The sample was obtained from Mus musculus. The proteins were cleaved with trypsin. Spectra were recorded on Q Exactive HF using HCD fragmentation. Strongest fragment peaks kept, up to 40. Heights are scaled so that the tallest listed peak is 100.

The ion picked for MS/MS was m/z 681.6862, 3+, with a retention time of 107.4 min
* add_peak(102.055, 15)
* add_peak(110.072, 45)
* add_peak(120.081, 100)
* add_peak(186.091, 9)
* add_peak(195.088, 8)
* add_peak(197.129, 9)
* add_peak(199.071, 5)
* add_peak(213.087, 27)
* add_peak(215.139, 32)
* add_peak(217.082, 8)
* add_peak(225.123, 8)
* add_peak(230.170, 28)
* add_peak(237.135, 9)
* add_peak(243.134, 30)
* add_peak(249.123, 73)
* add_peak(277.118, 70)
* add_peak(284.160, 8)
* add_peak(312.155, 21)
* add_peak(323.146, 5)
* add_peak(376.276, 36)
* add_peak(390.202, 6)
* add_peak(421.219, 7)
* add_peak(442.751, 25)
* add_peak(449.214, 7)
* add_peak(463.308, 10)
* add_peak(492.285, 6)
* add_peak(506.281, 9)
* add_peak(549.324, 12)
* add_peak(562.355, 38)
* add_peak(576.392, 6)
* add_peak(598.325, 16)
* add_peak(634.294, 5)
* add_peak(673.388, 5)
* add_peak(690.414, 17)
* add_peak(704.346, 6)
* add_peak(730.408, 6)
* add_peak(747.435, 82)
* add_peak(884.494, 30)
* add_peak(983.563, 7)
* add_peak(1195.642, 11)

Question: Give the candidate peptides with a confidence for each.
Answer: FEIELSEPDVHGQWK(tmt)
Conf.: firm

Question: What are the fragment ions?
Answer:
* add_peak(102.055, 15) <immonium E>
* add_peak(110.072, 45) <immonium H>
* add_peak(120.081, 100) <immonium F>
* add_peak(186.091, 9) <?>
* add_peak(195.088, 8) <HG internal>
* add_peak(197.129, 9) <?>
* add_peak(199.071, 5) <SE-H2O internal>
* add_peak(213.087, 27) <PD internal>
* add_peak(215.139, 32) <EI-CO internal>
* add_peak(217.082, 8) <SE internal>
* add_peak(225.123, 8) <EI-H2O internal>
* add_peak(230.170, 28) <intact tag>
* add_peak(237.135, 9) <VH internal>
* add_peak(243.134, 30) <EI internal>
* add_peak(249.123, 73) <a2>
* add_peak(277.118, 70) <b2>
* add_peak(284.160, 8) <?>
* add_peak(312.155, 21) <PDV internal>
* add_peak(323.146, 5) <HGQ internal>
* add_peak(376.276, 36) <y1>
* add_peak(390.202, 6) <b3>
* add_peak(421.219, 7) <?>
* add_peak(442.751, 25) <y5^2>
* add_peak(449.214, 7) <PDVH internal>
* add_peak(463.308, 10) <?>
* add_peak(492.285, 6) <y6^2>
* add_peak(506.281, 9) <?>
* add_peak(549.324, 12) <?>
* add_peak(562.355, 38) <y2>
* add_peak(576.392, 6) <?>
* add_peak(598.325, 16) <y8^2>
* add_peak(634.294, 5) <PDVHGQ internal>
* add_peak(673.388, 5) <y3-NH3>
* add_peak(690.414, 17) <y3>
* add_peak(704.346, 6) <?>
* add_peak(730.408, 6) <y4-NH3>
* add_peak(747.435, 82) <y4>
* add_peak(884.494, 30) <y5>
* add_peak(983.563, 7) <y6>
* add_peak(1195.642, 11) <y8>

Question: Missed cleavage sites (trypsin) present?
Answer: No missed cleavages.